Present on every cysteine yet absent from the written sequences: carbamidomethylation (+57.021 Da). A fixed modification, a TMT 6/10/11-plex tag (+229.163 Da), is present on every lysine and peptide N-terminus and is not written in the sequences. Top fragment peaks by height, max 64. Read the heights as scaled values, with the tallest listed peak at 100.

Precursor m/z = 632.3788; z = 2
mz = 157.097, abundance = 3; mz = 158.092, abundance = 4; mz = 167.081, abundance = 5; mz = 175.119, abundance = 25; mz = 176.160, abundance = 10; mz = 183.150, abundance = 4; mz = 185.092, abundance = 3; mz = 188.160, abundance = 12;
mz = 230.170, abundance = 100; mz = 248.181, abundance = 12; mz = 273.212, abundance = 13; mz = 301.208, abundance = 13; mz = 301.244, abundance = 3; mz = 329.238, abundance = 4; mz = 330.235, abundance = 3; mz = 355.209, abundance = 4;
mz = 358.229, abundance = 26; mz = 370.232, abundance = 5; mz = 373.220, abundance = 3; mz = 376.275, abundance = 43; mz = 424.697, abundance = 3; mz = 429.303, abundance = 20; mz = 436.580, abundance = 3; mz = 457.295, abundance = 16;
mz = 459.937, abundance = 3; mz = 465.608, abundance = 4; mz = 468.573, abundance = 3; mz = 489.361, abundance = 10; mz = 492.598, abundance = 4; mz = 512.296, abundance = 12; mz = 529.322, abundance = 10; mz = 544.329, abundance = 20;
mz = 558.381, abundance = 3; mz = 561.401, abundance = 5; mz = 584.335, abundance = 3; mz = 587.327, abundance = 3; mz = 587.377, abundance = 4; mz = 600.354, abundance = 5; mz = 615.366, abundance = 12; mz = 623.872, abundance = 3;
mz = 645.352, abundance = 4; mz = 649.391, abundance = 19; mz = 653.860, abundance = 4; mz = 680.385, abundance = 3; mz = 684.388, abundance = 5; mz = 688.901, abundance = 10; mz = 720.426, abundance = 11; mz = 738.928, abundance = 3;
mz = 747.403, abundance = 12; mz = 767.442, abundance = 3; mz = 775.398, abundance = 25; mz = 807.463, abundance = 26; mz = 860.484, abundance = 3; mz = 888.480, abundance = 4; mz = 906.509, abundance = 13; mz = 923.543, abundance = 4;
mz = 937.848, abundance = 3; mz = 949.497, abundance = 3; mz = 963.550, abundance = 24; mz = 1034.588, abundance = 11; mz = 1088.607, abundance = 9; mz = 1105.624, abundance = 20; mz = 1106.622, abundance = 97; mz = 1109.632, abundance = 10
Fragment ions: y1 (376.275); y2 (489.361); y3 (649.391); y4 (720.426); y5 (807.463); y7 (963.550); b1 (301.208); b2 (358.229); b3 (457.295); b4 (544.329); b5 (615.366); b6 (775.398); b7 (888.480); a1 (273.212); a2 (330.235); a3 (429.303); a6 (747.403); a7 (860.484); parent-NH3++ (623.872); cleaved tag (230.170)
Top hit: AGVSACIK
How sure: very strong
Molecular formula: C49[13C]8H100N12[15N]2O15S
Precursor error: +0.6 ppm
Share of listed intensity explained: 52%
Backbone bonds with an ion: 7 of 7
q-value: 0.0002
Source protein: Tetraspanin-8 (TSPAN8, P19075)
Residues: 2-9
Taxon: Homo sapiens
Neutral mass: 1262.743 Da
Stretches of unproven order: none

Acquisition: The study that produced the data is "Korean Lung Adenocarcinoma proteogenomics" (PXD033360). Source organism: Homo sapiens. Conditions of this sample: material: lung tissue; clinical group: never-smoker lung adenocarcinoma without EGFR or ALK alteration; extract: tryptic peptides, high-pH reversed-phase fraction, global proteome; fraction: 10. The digestion used trypsin. These are HCD spectra acquired on Q Exactive.